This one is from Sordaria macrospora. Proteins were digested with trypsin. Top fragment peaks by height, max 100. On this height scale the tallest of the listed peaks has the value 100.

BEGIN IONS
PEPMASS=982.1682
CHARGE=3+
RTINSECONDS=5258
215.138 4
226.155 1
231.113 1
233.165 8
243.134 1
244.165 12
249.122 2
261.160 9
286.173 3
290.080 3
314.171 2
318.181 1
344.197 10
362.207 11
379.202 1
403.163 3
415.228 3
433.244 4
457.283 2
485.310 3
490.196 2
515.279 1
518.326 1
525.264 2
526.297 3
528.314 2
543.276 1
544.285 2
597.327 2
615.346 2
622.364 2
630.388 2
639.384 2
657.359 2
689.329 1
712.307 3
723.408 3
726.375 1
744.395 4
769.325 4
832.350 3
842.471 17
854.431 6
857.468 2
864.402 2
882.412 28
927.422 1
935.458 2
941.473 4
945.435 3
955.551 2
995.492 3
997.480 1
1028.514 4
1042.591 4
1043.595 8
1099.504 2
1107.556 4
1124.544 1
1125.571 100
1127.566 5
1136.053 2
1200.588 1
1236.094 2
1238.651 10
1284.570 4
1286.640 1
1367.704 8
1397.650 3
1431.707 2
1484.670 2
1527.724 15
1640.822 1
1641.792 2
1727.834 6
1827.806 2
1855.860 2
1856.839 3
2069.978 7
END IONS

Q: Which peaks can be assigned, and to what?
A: y2 +PK at 244.165 | y5 +AGI at 485.310 | y6 +H at 622.364 | y7 +T at 723.408 | y9 +SM at 941.473 | y10 +S at 1028.514 | y11 +P at 1125.571 | y12 +I at 1238.651 | y13 +E at 1367.704 | y14 +C(+57.02) at 1527.724 | y15 +L at 1640.822 | y16 +S at 1727.834 | y20 at 2069.978 | b2 +IF at 261.160 | b3 +T at 362.207 | y2-H2O at 226.155 | y11-H2O at 1107.556 | b3-H2O at 344.197 | b4-H2O at 457.283 | b5-H2O at 528.314 | b6-H2O at 657.359 | b7-H2O at 744.395 | b8-H2O at 857.468 | b13-H2O at 1286.640 | a2 at 233.165 | internal TL at 215.138 | internal FT-H2O at 231.113 | internal EI at 243.134 | internal FT at 249.122 | internal TLA at 286.173 | internal C(+57.02)E at 290.080 | internal LAE at 314.171 | internal LC(+57.02)E at 403.163 | internal FTLA at 433.244 | internal ESLC(+57.02) at 490.196

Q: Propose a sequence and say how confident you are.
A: IFTLAESLGGVESLC(+57.02)EIPSSMTHAGIPK [near certain, 99%]
Apparently also in the isolation window: STYPSHPNLTITTVDSWSLPDLTGALR, 3+, precursor 981.50. Ions: y6 at 630.388 | y8 at 842.471 | y9 at 955.551 | y10 at 1042.591